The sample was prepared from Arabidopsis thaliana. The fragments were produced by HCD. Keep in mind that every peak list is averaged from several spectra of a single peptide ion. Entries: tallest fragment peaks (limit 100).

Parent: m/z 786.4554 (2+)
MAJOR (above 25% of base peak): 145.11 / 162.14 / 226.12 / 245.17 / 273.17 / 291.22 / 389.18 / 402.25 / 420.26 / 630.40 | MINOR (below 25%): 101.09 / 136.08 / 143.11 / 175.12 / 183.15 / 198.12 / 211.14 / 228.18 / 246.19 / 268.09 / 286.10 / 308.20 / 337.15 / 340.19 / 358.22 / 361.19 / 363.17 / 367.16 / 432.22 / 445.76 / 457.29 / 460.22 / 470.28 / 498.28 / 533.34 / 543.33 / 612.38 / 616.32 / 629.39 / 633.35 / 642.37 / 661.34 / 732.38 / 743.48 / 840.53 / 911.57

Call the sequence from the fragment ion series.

The precursor ion at m/z 786.4554 carries charge 2+, so its neutral mass is 1570.896 Da.

Series: y; read from: C-terminus; start: water plus a proton (19.018):
y1 291.22: +272.20 = K(+144.10)
y2 420.26: +129.04 = E
y3 533.34: +113.08 = L/I
y4 630.40: +97.06 = P
y5 743.48: +113.08 = L/I
y6 840.53: +97.05 = P
y7 911.57: +71.04 = A
Delta (MH+ - last y): 660.33 = an unassigned stretch

b ions: N-terminus first, starting mass one proton (1.007):
b1 273.17: +272.16 = Q with the terminal +144.10
b3 498.28: +225.11 = a gap, perhaps P + Q
b4 661.34: +163.06 = Y
b5 732.38: +71.04 = A

Sequence with mass gaps: (itraq4)-Q(225.11 Da)YAPLPLEK(itraq4). I and L are not distinguished.

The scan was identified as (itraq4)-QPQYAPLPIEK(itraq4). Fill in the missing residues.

225.11 Da is PQ, whose residues add up to 225.111.
The peptide's calculated mass is 1570.896 Da.

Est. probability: 99%
Fragment ions:
* 136.08 = imm Y
* 145.11 = cleaved tag
* 183.15 = internal PL-CO
* 198.12 = internal PQ-CO
* 211.14 = internal PL
* 226.12 = internal PQ
* 245.17 = a1
* 273.17 = b1
* 291.22 = y1
* 308.20 = internal PLP
* 340.19 = internal PIE
* 363.17 = internal QYA
* 389.18 = internal PQY
* 402.25 = y2-H2O
* 420.26 = y2
* 460.22 = internal PQYA
* 470.28 = a3
* 498.28 = b3
* 533.34 = y3
* 612.38 = y4-H2O
* 630.40 = y4
* 633.35 = a4
* 661.34 = b4
* 732.38 = b5
* 743.48 = y5
* 840.53 = y6
* 911.57 = y7